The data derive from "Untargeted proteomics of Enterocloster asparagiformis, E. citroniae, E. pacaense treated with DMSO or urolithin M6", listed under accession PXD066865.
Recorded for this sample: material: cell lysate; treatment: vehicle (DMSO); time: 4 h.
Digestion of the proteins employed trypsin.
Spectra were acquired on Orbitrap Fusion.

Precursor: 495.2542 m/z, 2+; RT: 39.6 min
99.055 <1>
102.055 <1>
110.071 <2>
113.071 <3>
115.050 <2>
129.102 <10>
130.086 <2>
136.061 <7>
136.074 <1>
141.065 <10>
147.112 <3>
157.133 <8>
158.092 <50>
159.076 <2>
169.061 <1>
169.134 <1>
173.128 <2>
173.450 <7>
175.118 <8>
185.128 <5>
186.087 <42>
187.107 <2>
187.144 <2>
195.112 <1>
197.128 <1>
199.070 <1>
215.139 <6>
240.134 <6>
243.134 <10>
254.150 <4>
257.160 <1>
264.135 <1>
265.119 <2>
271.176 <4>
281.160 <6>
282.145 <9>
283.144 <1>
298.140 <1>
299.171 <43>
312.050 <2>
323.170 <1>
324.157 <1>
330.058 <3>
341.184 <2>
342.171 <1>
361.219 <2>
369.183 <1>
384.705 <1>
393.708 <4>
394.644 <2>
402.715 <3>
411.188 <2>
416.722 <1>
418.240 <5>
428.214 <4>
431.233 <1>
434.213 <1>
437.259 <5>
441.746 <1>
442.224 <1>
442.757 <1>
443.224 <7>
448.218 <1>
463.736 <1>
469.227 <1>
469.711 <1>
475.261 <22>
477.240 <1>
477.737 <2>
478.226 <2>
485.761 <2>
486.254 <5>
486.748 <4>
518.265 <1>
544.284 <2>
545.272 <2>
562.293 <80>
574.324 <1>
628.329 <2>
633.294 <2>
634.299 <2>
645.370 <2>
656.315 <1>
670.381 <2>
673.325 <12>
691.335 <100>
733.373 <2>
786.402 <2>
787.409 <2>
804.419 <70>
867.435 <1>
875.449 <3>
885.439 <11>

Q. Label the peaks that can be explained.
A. 175.12 [y(1)], 361.22 [y(3)], 418.24 [y(4)], 475.26 [y(5)], 562.29 [y(6)], 691.34 [y(7)], 804.42 [y(8)], 402.72 [y(8)++], 875.45 [y(9)], 186.09 [b(2)], 299.17 [b(3)], 428.21 [b(4)], 257.16 [y(2)-NH3], 544.28 [y(6)-H2O], 545.27 [y(6)-NH3], 673.33 [y(7)-H2O], 786.40 [y(8)-H2O], 393.71 [y(8)-H2O++], 169.06 [b(2)-NH3], 281.16 [b(3)-H2O], 282.15 [b(3)-NH3], 411.19 [b(4)-NH3], 158.09 [a(2)], 271.18 [a(3)], 115.05 [internal-GG], 157.13 [internal-AL-CO], 185.13 [internal-AL], 187.11 [internal-SV], 215.14 [internal-LE-CO], 243.13 [internal-LE], 102.06 [immonium E]

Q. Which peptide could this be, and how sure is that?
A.
#1 NALESGGSVR [almost certain]

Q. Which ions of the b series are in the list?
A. b2, b3 and b4.